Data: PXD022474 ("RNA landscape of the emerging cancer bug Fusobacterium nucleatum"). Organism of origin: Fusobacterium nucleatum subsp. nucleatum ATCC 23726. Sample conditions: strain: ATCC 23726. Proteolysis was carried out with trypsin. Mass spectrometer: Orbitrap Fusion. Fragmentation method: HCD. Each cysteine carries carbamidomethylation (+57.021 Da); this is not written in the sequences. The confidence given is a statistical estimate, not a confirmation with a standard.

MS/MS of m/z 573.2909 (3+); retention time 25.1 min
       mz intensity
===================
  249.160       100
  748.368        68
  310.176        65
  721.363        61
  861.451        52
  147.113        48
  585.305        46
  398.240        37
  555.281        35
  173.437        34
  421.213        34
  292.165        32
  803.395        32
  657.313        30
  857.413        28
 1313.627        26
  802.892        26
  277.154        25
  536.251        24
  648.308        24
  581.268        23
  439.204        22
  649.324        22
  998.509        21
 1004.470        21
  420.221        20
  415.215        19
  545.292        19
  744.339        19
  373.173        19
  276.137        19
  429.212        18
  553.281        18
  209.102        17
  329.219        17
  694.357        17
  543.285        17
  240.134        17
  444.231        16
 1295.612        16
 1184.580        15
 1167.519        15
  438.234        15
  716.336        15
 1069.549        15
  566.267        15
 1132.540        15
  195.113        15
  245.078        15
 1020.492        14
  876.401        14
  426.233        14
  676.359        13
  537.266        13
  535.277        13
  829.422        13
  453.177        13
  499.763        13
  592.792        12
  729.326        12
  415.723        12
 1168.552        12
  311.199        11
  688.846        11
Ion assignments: 147.11: y1 +K, 310.18: y2 +Y, 438.23: y3 +Q, 585.31: y4 +F, 748.37: y5 +Y, 861.45: y6 +L, 998.51: y7 +H, 499.76: y7++, 1069.55: y8 +A, 535.28: y8++, 1184.58: y9 +D, 592.79: y9++, 1313.63: y10 +E, 657.31: y10++, 721.36: y11++ +K, 802.89: y12++ +Y, 277.15: b2 +IY, 649.32: b5 +KED, 857.41: b7 +AH, 429.21: b7++, 292.17: y2-H2O, 421.21: y3-NH3, 1295.61: y10-H2O, 648.31: y10-H2O++, 249.16: a2, 829.42: a7, 209.10: AH internal, 245.08: ED internal, 373.17: KED internal, 453.18: EDAH internal, 803.40: y12++ isotope
Proposed sequence: IYKEDAHLYFQYK
Est. probability: 99%
Chemical formula: C83H116N18O22 | Organism: Fusobacterium nucleatum | Measured neutral mass: 1716.851 Da | Order not shown by the fragments: none